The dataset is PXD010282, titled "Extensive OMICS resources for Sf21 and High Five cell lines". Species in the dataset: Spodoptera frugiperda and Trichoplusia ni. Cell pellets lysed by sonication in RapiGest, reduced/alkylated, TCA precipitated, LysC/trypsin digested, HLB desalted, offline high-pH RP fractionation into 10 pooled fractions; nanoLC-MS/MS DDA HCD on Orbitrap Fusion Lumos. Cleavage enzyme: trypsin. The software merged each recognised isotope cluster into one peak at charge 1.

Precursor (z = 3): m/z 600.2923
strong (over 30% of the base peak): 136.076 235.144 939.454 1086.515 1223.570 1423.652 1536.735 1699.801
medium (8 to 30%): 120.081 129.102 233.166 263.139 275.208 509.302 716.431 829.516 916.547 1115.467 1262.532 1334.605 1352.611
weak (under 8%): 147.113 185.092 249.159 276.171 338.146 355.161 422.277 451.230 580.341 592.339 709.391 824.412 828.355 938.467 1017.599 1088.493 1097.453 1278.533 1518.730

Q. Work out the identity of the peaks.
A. 147.113 y1 +K; 275.208 y2 +K; 422.277 y3 +F; 580.341 y5 +SA; 709.391 y6 +E; 824.412 y7 +D; 1086.515 y9 +FD; 1223.570 y10 +H; 1352.611 y11 +E; 1423.652 y12 +A; 1536.735 y13 +L; 1699.801 y14 +Y; 263.139 b2 +VY; 129.102 y1-H2O; 1334.605 y11-H2O; 1518.730 y13-H2O; 235.144 a2; 276.171 internal FK; 338.146 internal AEH; 451.230 internal LAEH; 120.081 F immonium; 136.076 Y immonium

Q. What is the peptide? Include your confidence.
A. VYLAEHFDDESAFKK (0.99)

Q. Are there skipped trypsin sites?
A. The missed-cleavage count is 1, with no cut after K14.

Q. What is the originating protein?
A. Calnexin (LOC113508548, A0A7E5X4Y7, Trichoplusia ni), residues 56 to 70.

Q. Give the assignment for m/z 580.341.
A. m/z 580.341 is y5: the last 5 residues (SAFKK), charge 1+.